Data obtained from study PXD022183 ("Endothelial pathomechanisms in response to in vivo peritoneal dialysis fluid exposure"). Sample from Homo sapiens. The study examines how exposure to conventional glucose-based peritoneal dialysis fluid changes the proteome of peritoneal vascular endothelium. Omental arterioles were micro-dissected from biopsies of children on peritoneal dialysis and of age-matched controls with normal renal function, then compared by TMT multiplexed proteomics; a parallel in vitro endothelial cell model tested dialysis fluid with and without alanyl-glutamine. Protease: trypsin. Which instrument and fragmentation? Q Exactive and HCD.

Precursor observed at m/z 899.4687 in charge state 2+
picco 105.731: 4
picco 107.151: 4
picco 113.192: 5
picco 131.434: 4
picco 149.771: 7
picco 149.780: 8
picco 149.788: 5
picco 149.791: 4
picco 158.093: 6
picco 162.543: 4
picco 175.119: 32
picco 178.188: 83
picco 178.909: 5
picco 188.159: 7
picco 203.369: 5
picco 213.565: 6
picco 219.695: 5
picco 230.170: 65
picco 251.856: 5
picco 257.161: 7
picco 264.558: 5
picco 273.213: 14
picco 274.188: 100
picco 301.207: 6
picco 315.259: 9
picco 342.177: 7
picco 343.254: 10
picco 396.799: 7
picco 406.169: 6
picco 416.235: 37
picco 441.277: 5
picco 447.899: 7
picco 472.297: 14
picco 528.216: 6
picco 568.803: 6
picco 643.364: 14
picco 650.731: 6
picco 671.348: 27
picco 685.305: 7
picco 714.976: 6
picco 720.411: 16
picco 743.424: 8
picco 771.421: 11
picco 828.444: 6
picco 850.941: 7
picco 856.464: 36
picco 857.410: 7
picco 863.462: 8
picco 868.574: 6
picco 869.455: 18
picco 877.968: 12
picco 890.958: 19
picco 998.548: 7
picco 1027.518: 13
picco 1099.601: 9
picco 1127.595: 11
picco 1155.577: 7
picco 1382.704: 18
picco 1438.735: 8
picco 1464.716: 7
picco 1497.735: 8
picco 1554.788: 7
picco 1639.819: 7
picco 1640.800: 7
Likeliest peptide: (+229.16)-ADLNQGIGEPQSPSR 99%
Chemical formula: C72[13C]4H125N22[15N]O27
Calculated mass: 1796.9220 Da
Precursor error: +0.5 ppm
Share of listed intensity explained: 40%
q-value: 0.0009
Protein: EF-hand domain-containing protein D2 (EFHD2, Q96C19)
Organism: Homo sapiens
Measured neutral mass: 1796.923 Da
Order not fixed by the main ion series: L3-N4, P10-S14
Matched peaks:
picco 105.731: 4 [?]
picco 107.151: 4 [?]
picco 113.192: 5 [?]
picco 131.434: 4 [?]
picco 149.771: 7 [?]
picco 149.780: 8 [?]
picco 149.788: 5 [?]
picco 149.791: 4 [?]
picco 158.093: 6 [y1-NH3]
picco 162.543: 4 [?]
picco 175.119: 32 [y1]
picco 178.188: 83 [?]
picco 178.909: 5 [?]
picco 188.159: 7 [?]
picco 203.369: 5 [?]
picco 213.565: 6 [?]
picco 219.695: 5 [?]
picco 230.170: 65 [intact tag]
picco 251.856: 5 [?]
picco 257.161: 7 [?]
picco 264.558: 5 [?]
picco 273.213: 14 [a1]
picco 274.188: 100 [?]
picco 301.207: 6 [b1]
picco 315.259: 9 [?]
picco 342.177: 7 [y3-NH3]
picco 343.254: 10 [?]
picco 396.799: 7 [?]
picco 406.169: 6 [?]
picco 416.235: 37 [b2]
picco 441.277: 5 [?]
picco 447.899: 7 [?]
picco 472.297: 14 [?]
picco 528.216: 6 [?]
picco 568.803: 6 [?]
picco 643.364: 14 [b4]
picco 650.731: 6 [?]
picco 671.348: 27 [y6]
picco 685.305: 7 [?]
picco 714.976: 6 [?]
picco 720.411: 16 [?]
picco 743.424: 8 [a5]
picco 771.421: 11 [b5]
picco 828.444: 6 [b6]
picco 850.941: 7 [?]
picco 856.464: 36 [?]
picco 857.410: 7 [y8]
picco 863.462: 8 [?]
picco 868.574: 6 [?]
picco 869.455: 18 [?]
picco 877.968: 12 [?]
picco 890.958: 19 [precursor-NH3^2]
picco 998.548: 7 [b8]
picco 1027.518: 13 [y10]
picco 1099.601: 9 [a9]
picco 1127.595: 11 [b9]
picco 1155.577: 7 [y11]
picco 1382.704: 18 [y13]
picco 1438.735: 8 [?]
picco 1464.716: 7 [?]
picco 1497.735: 8 [y14]
picco 1554.788: 7 [?]
picco 1639.819: 7 [?]
picco 1640.800: 7 [?]